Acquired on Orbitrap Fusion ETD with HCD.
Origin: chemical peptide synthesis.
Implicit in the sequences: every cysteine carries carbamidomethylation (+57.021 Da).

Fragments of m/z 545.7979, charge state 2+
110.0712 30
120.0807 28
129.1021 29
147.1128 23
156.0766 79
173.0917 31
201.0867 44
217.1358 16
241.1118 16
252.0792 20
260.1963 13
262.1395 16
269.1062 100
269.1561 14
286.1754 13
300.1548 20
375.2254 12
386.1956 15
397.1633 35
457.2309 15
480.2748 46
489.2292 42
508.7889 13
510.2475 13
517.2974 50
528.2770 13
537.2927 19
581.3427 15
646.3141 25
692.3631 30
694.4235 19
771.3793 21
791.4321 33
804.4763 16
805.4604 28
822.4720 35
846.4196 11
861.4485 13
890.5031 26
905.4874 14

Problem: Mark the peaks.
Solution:
156.0766: y1 +H
269.1561: y2 +L
581.3427: y5 +LQA
694.4235: y6 +L
822.4720: y7 +Q
480.2748: y8++ +H
269.1062: b2 +MH
397.1633: b3 +Q
510.2475: b4 +L
805.4604: y7-NH3
241.1118: a2
110.0712: Imm-H

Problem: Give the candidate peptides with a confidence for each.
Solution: MHQLLQALH
Conf.: fairly high, 90%

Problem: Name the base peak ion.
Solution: The ion at m/z 269.1062 is b2, corresponding to the first 2 residues (MH), charge 1+.

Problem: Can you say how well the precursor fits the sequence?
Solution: With a calculated m/z of 545.7949, the error comes to +5.4 ppm.

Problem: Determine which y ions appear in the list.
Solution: y1, y2, y5, y6, y7 and y8.